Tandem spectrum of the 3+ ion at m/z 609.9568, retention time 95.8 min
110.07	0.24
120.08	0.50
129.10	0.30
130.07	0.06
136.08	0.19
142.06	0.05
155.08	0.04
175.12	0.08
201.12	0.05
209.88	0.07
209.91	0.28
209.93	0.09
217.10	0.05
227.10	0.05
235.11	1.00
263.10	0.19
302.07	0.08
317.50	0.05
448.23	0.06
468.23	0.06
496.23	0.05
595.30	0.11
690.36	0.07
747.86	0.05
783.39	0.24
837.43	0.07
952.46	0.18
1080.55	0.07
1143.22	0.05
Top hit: DFADGELKDELFC(+57.02)IR
Estimated confidence: 0.99
Other candidates: none
Modifications: carbamidomethylation on C13
Elemental formula: C80H122N20O27S
Precursor error: -1.3 ppm
Share of listed intensity explained: 61%
Backbone bonds with an ion: 9 of 14
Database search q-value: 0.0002
Residues whose order the peaks leave open: D1-F2, G5-L7, E10-L11, C13-I14
Peak assignments:
110.07	0.24 [?]
120.08	0.50 [Imm-F]
129.10	0.30 [?]
130.07	0.06 [?]
136.08	0.19 [?]
142.06	0.05 [?]
155.08	0.04 [?]
175.12	0.08 [y1]
201.12	0.05 [?]
209.88	0.07 [?]
209.91	0.28 [?]
209.93	0.09 [?]
217.10	0.05 [?]
227.10	0.05 [?]
235.11	1.00 [a2]
263.10	0.19 [b2]
302.07	0.08 [?]
317.50	0.05 [?]
448.23	0.06 [y3]
468.23	0.06 [?]
496.23	0.05 [b9(2+)]
595.30	0.11 [y4]
690.36	0.07 [y11(2+)]
747.86	0.05 [y12(2+)]
783.39	0.24 [y13(2+)]
837.43	0.07 [y6]
952.46	0.18 [y7]
1080.55	0.07 [y8]
1143.22	0.05 [?]

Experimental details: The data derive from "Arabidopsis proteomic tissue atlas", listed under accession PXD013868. Taxonomy: Arabidopsis thaliana. The sample: strain: Columbia-0; genotype: wild type. The peptides come from proteins digested with trypsin. Fragmentation by HCD; spectra measured on Q Exactive HF.